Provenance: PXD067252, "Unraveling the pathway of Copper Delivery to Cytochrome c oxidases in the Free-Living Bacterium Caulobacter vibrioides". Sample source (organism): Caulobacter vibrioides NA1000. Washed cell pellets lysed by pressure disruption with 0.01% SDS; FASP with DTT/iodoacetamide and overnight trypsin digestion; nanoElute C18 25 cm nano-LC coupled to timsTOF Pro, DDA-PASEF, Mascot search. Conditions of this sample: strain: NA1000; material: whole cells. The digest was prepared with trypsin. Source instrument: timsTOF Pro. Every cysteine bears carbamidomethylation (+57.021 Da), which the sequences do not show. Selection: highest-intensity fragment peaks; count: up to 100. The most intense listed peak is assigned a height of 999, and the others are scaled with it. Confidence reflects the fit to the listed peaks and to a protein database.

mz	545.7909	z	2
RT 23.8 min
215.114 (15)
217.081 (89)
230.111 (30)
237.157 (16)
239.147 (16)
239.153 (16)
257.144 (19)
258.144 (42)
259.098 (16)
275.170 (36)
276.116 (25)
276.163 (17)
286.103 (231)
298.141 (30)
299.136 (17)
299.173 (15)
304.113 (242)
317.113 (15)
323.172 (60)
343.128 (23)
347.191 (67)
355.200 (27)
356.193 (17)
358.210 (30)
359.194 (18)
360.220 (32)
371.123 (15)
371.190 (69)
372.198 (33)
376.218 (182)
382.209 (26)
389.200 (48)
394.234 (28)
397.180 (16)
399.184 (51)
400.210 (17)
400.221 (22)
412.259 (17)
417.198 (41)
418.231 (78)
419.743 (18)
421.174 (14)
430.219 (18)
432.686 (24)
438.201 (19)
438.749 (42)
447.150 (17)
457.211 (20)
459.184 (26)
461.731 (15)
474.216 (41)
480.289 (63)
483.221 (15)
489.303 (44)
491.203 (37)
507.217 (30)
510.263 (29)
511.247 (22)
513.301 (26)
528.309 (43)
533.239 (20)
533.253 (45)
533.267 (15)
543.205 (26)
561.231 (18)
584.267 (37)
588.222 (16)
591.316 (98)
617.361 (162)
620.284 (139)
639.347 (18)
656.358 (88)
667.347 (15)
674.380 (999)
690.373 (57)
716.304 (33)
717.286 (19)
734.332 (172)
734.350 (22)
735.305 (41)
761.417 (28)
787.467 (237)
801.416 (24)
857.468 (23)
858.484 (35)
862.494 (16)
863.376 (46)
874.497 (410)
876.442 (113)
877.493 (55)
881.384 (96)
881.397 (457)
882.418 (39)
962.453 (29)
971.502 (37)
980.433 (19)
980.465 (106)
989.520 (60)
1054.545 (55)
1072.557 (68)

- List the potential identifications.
  TDSLGAGLTQK
Estimated probability: 0.99

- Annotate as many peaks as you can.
  y7+	674.380
y9+	874.497
b3+	304.113
y8+	787.467
b3-H2O+	286.103
y3+	376.218
y6+	617.361
b2+	217.081
y10+	989.520
b4-H2O+	399.184
a4+	389.200
y4+	489.303
y5-H2O+	528.309
y2-NH3+	258.144
b4+	417.198
b5+	474.216
y10-H2O+	971.502
b7-H2O+	584.267
y2+	275.170
internal TQ	230.111
y3-H2O+	358.210
y8++	394.234
a3+	276.116
y9-NH3+	857.468
internal GLTQ	400.221
y3-NH3+	359.194
internal LGAG	299.173

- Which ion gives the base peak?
  m/z 674.380: y7+, the last 7 residues (GAGLTQK), charge 1+.

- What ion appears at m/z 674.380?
  The ion observed at m/z 674.380 is y7+. It represents the last 7 residues (GAGLTQK), charge 1+.

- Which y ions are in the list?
  y2, y3, y4, y6, y7, y8, y9 and y10.

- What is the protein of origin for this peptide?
  Isocitrate lyase (CCNA_01841, A0A0H3C983), residues 263 to 273.